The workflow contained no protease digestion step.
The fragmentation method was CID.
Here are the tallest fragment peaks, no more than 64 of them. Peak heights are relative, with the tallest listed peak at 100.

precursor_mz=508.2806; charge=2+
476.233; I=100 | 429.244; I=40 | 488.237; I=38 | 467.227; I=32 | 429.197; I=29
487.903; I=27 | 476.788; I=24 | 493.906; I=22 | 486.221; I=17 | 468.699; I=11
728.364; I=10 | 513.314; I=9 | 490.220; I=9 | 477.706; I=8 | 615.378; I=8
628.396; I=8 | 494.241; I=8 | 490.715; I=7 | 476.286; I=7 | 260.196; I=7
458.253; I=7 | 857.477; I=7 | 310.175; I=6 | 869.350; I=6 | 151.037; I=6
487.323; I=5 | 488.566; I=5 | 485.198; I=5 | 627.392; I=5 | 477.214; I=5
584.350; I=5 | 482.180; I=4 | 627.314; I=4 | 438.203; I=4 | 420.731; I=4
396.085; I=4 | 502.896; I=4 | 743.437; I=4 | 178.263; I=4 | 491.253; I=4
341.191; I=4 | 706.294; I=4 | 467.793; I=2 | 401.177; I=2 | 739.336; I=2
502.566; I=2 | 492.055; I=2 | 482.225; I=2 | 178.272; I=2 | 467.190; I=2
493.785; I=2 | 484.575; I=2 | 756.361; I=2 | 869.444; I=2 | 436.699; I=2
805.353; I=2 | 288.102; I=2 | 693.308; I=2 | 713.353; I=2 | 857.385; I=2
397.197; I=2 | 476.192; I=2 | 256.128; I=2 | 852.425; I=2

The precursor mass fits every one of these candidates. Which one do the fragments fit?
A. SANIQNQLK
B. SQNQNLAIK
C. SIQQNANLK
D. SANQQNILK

Pick D, SANQQNILK. Matched fragment ions of the b and y series: 6 for A, 3 for B, 3 for C and 9 for D.

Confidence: 99%
Fragment matches:
mz,ion
260.196,y2+
401.177,b4+
420.731,y7-NH3++
429.244,y7++
487.323,y4+
615.378,y5+
728.364,a7+
739.336,b7-NH3+
743.437,y6+
756.361,b7+
852.425,b8-NH3+
857.477,y7+
869.444,b8+